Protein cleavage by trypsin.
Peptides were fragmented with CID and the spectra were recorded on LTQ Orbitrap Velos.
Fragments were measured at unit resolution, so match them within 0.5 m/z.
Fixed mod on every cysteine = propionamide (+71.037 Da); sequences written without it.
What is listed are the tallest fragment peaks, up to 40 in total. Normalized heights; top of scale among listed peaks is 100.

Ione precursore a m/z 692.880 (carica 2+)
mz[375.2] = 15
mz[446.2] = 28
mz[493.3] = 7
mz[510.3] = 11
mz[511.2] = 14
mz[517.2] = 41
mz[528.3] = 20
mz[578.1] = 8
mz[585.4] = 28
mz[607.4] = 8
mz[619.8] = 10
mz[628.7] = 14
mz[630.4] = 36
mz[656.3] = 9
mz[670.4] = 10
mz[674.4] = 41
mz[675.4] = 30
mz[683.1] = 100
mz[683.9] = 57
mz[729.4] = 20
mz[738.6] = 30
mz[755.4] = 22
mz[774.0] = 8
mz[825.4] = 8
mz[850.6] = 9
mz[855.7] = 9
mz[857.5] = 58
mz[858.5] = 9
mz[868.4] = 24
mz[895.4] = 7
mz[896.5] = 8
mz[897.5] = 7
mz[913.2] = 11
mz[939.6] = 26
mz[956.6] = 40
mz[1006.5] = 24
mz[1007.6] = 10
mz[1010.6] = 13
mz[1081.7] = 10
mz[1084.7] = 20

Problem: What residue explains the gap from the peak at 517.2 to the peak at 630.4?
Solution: The gap equals 113.2 and corresponds to leucine or isoleucine (L/I), which has a residue mass of 113.1.

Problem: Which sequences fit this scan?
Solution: GATAQVQVIAAAER
Conf.: almost certain, 99%
Next best: -

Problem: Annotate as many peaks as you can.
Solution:
y8: 857.5
y5: 517.2
y9: 956.6
y6: 630.4
y4: 446.2
b10: 939.6
b9: 868.4
b8: 755.4
y7: 729.4
y10: 1084.7
b6: 528.3
y3: 375.2
b6-17: 511.2
b11: 1010.6
b6-18: 510.3
b12: 1081.7
b9-18: 850.6
y8 iso1: 858.5
b7: 656.3

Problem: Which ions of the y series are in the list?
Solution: y3, y4, y5, y6, y7, y8, y9 and y10.

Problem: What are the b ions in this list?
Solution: b6, b7, b8, b9, b10, b11 and b12.